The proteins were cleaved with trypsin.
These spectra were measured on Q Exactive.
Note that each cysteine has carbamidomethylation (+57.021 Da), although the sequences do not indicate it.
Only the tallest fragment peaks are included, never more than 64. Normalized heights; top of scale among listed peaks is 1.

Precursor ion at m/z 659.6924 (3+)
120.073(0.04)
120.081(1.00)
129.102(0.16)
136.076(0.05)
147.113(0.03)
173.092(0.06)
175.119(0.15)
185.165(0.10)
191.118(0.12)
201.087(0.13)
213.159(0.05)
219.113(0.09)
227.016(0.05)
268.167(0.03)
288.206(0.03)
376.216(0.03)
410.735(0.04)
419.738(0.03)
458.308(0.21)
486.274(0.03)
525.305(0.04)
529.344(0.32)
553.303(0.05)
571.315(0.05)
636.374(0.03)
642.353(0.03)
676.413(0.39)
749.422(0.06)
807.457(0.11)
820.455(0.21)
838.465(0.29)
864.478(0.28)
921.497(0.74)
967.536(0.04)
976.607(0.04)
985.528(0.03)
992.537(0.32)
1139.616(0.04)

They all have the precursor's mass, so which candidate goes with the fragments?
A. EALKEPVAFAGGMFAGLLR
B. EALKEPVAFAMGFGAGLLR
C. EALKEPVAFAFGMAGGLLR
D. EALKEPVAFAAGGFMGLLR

A. Matched b and y ions stand at 15 for A, 12 for B, 11 for C and 11 for D.

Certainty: secure
Assigned peaks: 120.081 -> F immonium | 173.092 -> a2 | 175.119 -> y1 | 191.118 -> int. AF-CO | 201.087 -> b2 | 219.113 -> int. AF | 268.167 -> int. PVA | 288.206 -> y2 | 410.735 -> b8-H2O^2 | 419.738 -> b8^2 | 458.308 -> y4 | 486.274 -> int. PVAFA | 529.344 -> y5 | 553.303 -> b5-H2O | 571.315 -> b5 | 676.413 -> y6 | 749.422 -> b7-H2O | 807.457 -> y7 | 820.455 -> b8-H2O | 838.465 -> b8 | 864.478 -> y8 | 921.497 -> y9 | 967.536 -> b9-H2O | 985.528 -> b9 | 992.537 -> y10 | 1139.616 -> y11